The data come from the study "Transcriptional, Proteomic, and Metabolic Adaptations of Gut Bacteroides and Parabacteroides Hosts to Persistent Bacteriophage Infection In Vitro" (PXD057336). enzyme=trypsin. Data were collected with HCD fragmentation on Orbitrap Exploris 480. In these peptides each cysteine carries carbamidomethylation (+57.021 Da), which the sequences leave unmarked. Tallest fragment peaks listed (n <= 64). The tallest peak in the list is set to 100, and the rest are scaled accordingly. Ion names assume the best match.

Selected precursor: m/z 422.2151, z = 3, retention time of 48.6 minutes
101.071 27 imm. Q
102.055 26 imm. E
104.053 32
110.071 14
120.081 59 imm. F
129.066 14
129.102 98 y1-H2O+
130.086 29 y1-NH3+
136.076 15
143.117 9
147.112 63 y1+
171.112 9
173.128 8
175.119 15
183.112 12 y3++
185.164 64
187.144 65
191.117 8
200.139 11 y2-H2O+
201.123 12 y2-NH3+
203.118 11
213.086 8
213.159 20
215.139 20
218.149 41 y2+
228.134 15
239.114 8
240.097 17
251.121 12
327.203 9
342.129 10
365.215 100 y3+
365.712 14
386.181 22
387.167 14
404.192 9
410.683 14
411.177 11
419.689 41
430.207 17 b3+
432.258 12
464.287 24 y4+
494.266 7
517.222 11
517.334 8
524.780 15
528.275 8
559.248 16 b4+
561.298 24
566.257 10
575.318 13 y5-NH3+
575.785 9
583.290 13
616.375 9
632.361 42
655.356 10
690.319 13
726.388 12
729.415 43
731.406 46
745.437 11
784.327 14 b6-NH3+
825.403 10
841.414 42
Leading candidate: KWDENQVFAK (confident, 99%)
Modified residues: none; Precursor mass error: -1.0 ppm; Matched intensity: 39%; Bonds covered: 6 of 9; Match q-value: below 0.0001; Residues the ladder does not order: K1-D3, N5-Q6